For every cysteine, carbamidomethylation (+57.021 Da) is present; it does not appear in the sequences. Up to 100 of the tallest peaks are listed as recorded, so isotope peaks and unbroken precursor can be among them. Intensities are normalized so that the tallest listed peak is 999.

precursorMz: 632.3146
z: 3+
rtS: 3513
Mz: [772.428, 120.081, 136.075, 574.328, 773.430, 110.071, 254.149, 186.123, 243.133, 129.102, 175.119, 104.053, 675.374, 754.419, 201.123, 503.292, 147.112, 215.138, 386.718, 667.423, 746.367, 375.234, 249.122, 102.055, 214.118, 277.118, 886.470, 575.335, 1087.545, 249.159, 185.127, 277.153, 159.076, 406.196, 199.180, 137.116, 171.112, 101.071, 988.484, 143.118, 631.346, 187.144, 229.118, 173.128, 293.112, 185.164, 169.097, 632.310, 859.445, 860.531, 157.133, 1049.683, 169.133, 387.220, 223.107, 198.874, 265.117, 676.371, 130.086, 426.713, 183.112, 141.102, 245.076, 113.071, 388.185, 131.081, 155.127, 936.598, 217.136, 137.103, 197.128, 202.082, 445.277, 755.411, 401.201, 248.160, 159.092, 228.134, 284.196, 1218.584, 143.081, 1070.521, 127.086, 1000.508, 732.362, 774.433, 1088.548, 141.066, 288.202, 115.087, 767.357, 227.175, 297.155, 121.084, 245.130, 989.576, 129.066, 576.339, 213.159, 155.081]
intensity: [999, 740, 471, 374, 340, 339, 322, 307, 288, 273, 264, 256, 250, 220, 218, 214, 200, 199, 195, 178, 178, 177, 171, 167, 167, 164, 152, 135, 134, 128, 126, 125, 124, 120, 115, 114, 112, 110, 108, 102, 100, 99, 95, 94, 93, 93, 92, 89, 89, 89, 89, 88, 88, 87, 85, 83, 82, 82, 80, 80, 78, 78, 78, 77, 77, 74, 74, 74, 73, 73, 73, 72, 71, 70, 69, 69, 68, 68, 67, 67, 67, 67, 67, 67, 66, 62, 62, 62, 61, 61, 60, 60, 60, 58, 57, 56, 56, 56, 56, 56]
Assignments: y7+ at 772.428 | Imm-Y at 136.075 | y5+ at 574.328 | y7+ M+1 at 773.430 | b3-H2O+ at 254.149 | y1+ at 175.119 | Imm-M at 104.053 | y6+ at 675.374 | y7-H2O+ at 754.419 | y4+ at 503.292 | y7++ at 386.718 | y3+ at 375.234 | Imm-E at 102.055 | y8+ at 886.470 | y5+ M+1 at 575.335 | y10+ at 1087.545 | b2+ at 159.076 | internal LEY at 406.196 | Imm-Q at 101.071 | precursor+++ at 632.310 | y7++ M+1 at 387.220 | y6+ M+1 at 676.371 | internal LEY-H2O at 388.185 | a2+ at 131.081 | b4+ at 401.201 | y11+ at 1218.584 | y10-NH3+ at 1070.521 | y9+ at 1000.508 | y7+ M+2 at 774.433 | y10+ M+1 at 1088.548 | b2-H2O+ at 141.066 | y2+ at 288.202 | y5+ M+2 at 576.339
Peptide: GTLEYLMSNNPTAQSLR (prob. 0.99)
Mods: none
Precursor mass error: -1.8 ppm
Organism: Homo sapiens
Measured neutral mass: 1893.922 Da
Residues the ladder does not order: G1-T2, L3-E4, Y5-L6

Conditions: In terms of species, the sample is from Homo sapiens. Experimental condition: strain: HEK293; material: cells; extract: total proteome; method: SILAC labelling; fraction: 11. Protein digestion was performed with trypsin. Fragmentation was carried out by HCD.